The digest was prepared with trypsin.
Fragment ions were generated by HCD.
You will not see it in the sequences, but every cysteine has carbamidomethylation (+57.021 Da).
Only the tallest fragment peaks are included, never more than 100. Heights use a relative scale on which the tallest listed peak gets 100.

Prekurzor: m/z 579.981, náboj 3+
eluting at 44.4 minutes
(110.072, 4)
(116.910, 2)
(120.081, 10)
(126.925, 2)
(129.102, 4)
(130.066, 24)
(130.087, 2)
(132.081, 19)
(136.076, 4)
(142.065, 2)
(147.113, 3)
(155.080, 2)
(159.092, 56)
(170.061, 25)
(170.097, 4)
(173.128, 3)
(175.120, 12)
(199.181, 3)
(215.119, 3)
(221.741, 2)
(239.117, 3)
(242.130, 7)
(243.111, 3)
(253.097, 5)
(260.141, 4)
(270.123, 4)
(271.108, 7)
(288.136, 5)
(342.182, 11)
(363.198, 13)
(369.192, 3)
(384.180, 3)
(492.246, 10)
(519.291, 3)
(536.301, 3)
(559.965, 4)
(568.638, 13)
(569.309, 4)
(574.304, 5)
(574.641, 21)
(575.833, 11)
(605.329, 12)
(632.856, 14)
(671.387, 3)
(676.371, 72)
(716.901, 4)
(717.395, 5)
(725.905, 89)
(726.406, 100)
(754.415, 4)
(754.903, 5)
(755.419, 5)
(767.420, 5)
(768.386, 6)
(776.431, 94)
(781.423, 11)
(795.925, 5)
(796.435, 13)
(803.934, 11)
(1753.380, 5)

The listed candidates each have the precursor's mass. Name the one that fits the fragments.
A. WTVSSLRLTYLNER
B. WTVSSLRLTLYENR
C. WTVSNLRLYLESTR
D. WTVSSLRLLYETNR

C.

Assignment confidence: 99%
Matched peaks:
- immonium Y, 136.076
- immonium W, 159.092
- y1, 175.120
- a2, 260.141
- b2-H2O, 270.123
- b2, 288.136
- y3, 363.198
- b3-H2O, 369.192
- y4, 492.246
- y8^2+, 519.291
- precursor-NH3^3+, 574.304
- y9^2+, 575.833
- y5, 605.329
- y10^2+, 632.856
- y11^2+, 676.371
- y12-H2O^2+, 716.901
- y12-NH3^2+, 717.395
- y12^2+, 725.905
- y12^2+ M+1, 726.406
- y13-H2O^2+, 767.420
- y6, 768.386
- y13^2+, 776.431